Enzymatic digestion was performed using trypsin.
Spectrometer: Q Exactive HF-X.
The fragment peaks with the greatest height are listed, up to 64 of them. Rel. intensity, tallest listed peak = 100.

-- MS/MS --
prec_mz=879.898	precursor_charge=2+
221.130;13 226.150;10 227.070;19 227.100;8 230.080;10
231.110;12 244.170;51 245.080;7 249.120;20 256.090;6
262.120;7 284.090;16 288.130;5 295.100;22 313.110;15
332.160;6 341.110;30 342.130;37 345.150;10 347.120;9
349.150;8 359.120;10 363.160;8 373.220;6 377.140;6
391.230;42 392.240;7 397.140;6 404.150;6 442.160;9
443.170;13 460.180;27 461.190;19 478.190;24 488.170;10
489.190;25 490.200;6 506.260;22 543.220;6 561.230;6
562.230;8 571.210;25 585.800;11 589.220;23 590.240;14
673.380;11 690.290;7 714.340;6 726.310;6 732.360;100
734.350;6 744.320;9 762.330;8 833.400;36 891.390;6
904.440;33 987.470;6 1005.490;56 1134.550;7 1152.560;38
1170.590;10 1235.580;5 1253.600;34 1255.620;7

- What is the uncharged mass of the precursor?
  The value is 1757.781 Da, the product of (m/z − 1.00728) and 2.

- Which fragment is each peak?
  732.360 [y6] | 1005.490 [y9] | 244.170 [y2] | 391.230 [y3] | 1152.560 [y10] | 342.130 [internal PED] | 833.400 [y7] | 1253.600 [y11] | 904.440 [y8] | 341.110 [b4-18] | 589.220 [b6-18] | 506.260 [y4] | 227.070 [b2-18] | 284.090 [b3-18] | 488.170 [b5-18] | 359.120 [b4] | 245.080 [b2] | 262.120 [internal GGF] | 1134.550 [y10-18] | 714.340 [y6-18] | 987.470 [y9-18] | 1235.580 [y11-18]

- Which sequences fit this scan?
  {"EDGGFTFTATPEDFPK": "almost certain, 99%"}

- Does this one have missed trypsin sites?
  The peptide contains none.

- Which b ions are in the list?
  b2 and b4.